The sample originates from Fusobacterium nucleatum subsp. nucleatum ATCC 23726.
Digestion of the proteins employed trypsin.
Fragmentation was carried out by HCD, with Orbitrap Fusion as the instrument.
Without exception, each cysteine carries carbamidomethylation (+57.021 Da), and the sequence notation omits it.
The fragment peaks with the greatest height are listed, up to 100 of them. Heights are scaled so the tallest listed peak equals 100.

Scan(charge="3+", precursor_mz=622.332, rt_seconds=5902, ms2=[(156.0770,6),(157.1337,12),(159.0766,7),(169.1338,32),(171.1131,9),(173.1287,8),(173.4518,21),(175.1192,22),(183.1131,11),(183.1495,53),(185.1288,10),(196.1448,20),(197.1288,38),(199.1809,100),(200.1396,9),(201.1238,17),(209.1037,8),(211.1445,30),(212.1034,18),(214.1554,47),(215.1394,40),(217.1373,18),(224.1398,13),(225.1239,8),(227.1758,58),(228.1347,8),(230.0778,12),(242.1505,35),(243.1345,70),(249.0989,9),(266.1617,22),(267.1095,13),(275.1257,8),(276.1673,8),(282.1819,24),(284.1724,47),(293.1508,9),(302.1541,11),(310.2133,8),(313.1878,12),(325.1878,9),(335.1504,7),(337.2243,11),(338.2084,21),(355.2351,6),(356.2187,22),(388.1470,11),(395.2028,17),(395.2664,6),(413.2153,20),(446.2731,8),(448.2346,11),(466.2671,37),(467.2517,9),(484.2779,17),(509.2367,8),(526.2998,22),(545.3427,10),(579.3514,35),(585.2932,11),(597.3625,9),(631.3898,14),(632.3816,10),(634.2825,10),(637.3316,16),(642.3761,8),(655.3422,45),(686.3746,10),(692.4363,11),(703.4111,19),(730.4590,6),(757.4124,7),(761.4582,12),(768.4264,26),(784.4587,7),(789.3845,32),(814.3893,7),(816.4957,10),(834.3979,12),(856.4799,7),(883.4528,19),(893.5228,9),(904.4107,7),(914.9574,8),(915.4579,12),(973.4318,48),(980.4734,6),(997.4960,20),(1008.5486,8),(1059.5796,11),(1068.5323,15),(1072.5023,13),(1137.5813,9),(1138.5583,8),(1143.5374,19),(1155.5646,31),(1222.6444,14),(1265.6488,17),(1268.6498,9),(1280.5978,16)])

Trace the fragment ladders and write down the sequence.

The 3+ precursor ion, m/z 622.332, has neutral mass 1863.974 Da.

Series: y; read from: C-terminus; start: water plus a proton (19.018):
y2 284.1724: +265.1546 = a gap (could be H + K, in either order)
y3 413.2153: +129.0429 = E
y4 526.2998: +113.0845 = L/I
y5 655.3422: +129.0424 = E
y6 768.4264: +113.0842 = L/I
y7 883.4528: +115.0264 = D
y8 997.4960: +114.0432 = N
y9 1068.5323: +71.0363 = A
y10 1155.5646: +87.0323 = S
y11 1268.6498: +113.0852 = L/I
Step from the final y ion to the whole peptide (MH+): 596.33 = unidentified residues

b-ion ladder, read starting at the N-terminus, from a single proton (1.007):
b2 242.1505: +241.1432 = a gap (could be L/I + Q, in either order)
b3 355.2351: +113.0846 = L/I
b4 484.2779: +129.0428 = E
b5 597.3625: +113.0846 = L/I

Result: {241.1432}LELLSANDLELE{265.1546}, incomplete where a mass is shown. L is written for L/I.

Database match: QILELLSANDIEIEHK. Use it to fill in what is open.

QI accounts for the 241.1432 gap (calc. 241.143).
HK accounts for the 265.1546 gap (calc. 265.154).
Whole peptide: calculated 1863.994 Da, measured 1863.974.

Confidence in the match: 90%
Assigned peaks: 214.1554 a2, 224.1398 b2-H2O, 225.1239 b2-NH3, 242.1505 b2, 266.1617 y2-H2O, 284.1724 y2, 337.2243 b3-H2O, 338.2084 b3-NH3, 355.2351 b3, 356.2187 int(ILE), 388.1470 int(SAND), 395.2028 y3-H2O, 413.2153 y3, 466.2671 b4-H2O, 467.2517 b4-NH3, 484.2779 b4, 509.2367 int(EIEH), 526.2998 y4, 579.3514 b5-H2O, 597.3625 b5, 637.3316 y5-H2O, 655.3422 y5, 692.4363 b6-H2O, 768.4264 y6, 883.4528 y7, 980.4734 y8-NH3, 997.4960 y8, 1068.5323 y9, 1155.5646 y10, 1268.6498 y11